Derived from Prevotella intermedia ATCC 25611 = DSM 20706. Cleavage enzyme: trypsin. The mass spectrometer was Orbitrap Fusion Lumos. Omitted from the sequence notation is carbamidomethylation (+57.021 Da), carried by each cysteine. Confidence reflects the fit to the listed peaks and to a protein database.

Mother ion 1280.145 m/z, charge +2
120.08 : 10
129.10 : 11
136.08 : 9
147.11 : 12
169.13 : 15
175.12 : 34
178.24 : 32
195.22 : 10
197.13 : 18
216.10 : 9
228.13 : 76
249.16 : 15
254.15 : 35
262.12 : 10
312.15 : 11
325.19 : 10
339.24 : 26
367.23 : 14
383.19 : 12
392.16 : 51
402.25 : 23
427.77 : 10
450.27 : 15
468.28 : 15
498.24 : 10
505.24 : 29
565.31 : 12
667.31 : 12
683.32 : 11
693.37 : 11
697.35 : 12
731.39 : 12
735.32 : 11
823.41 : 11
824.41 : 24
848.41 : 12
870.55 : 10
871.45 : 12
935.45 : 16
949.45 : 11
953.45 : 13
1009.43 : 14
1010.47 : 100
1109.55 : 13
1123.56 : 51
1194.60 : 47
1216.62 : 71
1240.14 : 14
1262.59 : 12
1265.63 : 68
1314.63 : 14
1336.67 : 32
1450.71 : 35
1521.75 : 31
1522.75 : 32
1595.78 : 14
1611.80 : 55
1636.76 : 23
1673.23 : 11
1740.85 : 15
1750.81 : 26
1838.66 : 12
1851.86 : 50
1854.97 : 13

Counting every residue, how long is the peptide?
Peptide length = 25 residues.

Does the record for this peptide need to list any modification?
No modifications to list.

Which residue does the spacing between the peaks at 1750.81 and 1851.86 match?
The gap amounts to 101.05; the matching residue is threonine (T) at residue mass 101.05.

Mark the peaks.
175.12 y1 | 402.25 y4 | 565.31 y5 | 693.37 y6 | 824.41 y7 | 953.45 y8 | 1010.47 y9 | 1123.56 y10 | 1194.60 y11 | 1265.63 y12 | 1336.67 y13 | 1450.71 y14 | 1521.75 y15 | 1636.76 y16 | 1750.81 y17 | 1851.86 y18 | 1109.55 y22²⁺ | 169.13 int. PV-CO | 197.13 int. PV | 216.10 int. TN | 228.13 int. GVA | 254.15 int. PVG | 367.23 int. IPVG | 468.28 int. PVGLT | 136.08 Imm-Y | 1522.75 y15 iso1

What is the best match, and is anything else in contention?
  LDIPVGLTNDANAAAIGEMQYGVAR (confidence 0.99)

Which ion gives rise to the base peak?
The peak at m/z 1010.47 comes from y9, that is, the last 9 residues (GEMQYGVAR), charge 1+.

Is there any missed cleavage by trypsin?
None.

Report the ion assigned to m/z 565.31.
m/z 565.31, ion y5, the last 5 residues (YGVAR), charge 1+.